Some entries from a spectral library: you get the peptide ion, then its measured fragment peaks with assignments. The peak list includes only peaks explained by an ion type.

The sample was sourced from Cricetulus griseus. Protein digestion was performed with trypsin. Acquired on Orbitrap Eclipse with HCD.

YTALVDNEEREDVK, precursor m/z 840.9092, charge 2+
147.113/39 <y1>; 157.134/5 <internal-AL-28>
173.092/4 <internal-TA>; 185.128/8 <internal-AL>
228.171/8 <y2-18>; 237.124/28 <a2>
246.182/100 <y2>; 247.108/46 <b2-18>
265.119/26 <b2>; 286.177/13 <internal-TAL>
318.145/92 <b3-18>; 336.156/52 <b3>
361.209/6 <y3>; 385.245/7 <internal-TALV>
421.245/26 <a4>; 449.240/30 <b4>
509.744/5 <y8^2>; 520.314/6 <a5>
530.298/5 <b5-18>; 548.309/8 <b5>
616.792/9 <y10^2>; 646.352/13 <y5>
663.336/7 <b6>; 673.334/20 <y11^2>
708.853/33 <y12^2>; 718.322/10 <b12^2>
759.377/20 <y13^2>; 775.395/14 <y6>
831.903/15 <precursor-18^2>; 832.403/23 <precursor-17^2>
904.438/9 <y7>; 1001.459/5 <y8-17>
1018.481/49 <y8>; 1115.498/8 <y9-18>
1116.489/16 <y9-17>; 1133.508/92 <y9>
1214.566/7 <y10-18>; 1215.559/11 <y10-17>
1232.576/78 <y10>; 1320.611/5 <b11>
1328.638/4 <y11-17>; 1345.659/24 <y11>
1399.677/4 <y12-17>; 1416.697/25 <y12>
1435.634/88 <b12>; 1534.703/18 <b13>
1535.705/22 <b13 isotope>
Estimated confidence: 99%

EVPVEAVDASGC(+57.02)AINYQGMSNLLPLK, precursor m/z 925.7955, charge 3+
169.133/9 <internal-VP-28>; 183.149/8 <internal-LP-28>
197.128/8 <internal-VP>; 201.123/14 <a2>
211.144/6 <internal-LP>; 229.119/8 <b2>
260.197/13 <y2>; 326.171/19 <b3>
357.250/100 <y3>; 397.209/17 <internal-PVEA>
470.334/20 <y4>; 496.277/13 <internal-PVEAV>
607.310/5 <b6-18>; 611.305/12 <internal-PVEAVD>
625.321/8 <b6>; 697.462/6 <y6>
724.390/11 <b7>; 784.494/10 <y7>
910.453/8 <b9>; 915.536/5 <y8>
972.557/42 <y9>; 1083.594/6 <y10-17>
1100.615/17 <y10>; 1263.677/13 <y11>
1285.579/10 <b13>; 1377.721/27 <y12>
1490.807/6 <y13>
Estimated confidence: 99%